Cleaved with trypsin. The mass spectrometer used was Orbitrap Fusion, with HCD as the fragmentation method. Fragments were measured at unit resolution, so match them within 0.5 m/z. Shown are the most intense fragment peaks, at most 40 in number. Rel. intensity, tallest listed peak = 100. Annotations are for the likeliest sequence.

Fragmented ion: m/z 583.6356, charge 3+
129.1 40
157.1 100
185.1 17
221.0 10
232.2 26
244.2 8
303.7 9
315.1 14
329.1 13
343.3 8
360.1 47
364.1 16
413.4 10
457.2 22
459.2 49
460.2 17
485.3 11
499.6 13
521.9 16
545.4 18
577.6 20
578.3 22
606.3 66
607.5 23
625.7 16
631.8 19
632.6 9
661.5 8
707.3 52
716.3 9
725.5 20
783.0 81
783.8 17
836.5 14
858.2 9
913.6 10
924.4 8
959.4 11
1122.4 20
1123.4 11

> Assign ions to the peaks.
{"157.1": "a2 or y1-18", "185.1": "b2", "232.2": "y2", "303.7": "y5^2+", "360.1": "y3", "457.2": "b10^2+", "459.2": "y4", "460.2": "y4 M+1", "521.9": "b11^2+", "577.6": "precursor-18^3+", "606.3": "y5", "607.5": "y5 M+1", "625.7": "y12^2+", "661.5": "y13^2+", "707.3": "y6", "716.3": "y14-18^2+", "725.5": "y14^2+", "783.0": "y15^2+", "836.5": "y7", "913.6": "b10", "1122.4": "y11", "1123.4": "y11 M+1"}

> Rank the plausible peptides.
1. AIDKAKGGGDETFVQGR | very strong